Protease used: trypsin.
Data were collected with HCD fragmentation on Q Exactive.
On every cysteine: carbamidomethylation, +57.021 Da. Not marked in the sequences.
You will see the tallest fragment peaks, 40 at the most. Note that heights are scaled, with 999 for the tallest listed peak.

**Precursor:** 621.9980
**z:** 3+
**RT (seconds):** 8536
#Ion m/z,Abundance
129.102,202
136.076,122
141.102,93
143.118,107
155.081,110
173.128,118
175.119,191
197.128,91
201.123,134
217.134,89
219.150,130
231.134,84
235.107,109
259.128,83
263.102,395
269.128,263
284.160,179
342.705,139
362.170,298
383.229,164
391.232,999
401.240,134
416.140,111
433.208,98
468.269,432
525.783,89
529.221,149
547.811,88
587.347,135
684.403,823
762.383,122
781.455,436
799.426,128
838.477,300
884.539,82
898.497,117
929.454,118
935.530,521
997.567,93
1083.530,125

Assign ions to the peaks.
- 155.081: int. PG
- 173.128: a2
- 175.119: y1
- 201.123: b2
- 284.160: b3-H2O
- 342.705: y6²⁺
- 383.229: b4-H2O
- 391.232: y7²⁺
- 401.240: b4
- 468.269: y9²⁺
- 525.783: y10²⁺
- 587.347: y5
- 684.403: y6
- 781.455: y7
- 838.477: y8
- 929.454: b10
- 935.530: y9
- 1083.530: b12

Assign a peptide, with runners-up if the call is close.
LSTVLGGGEDPGPPAEIVR, 99%

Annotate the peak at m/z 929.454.
The ion at m/z 929.454 is b10, corresponding to the first 10 residues (LSTVLGGGED), charge 1+.

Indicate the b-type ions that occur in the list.
b2, b4, b10 and b12.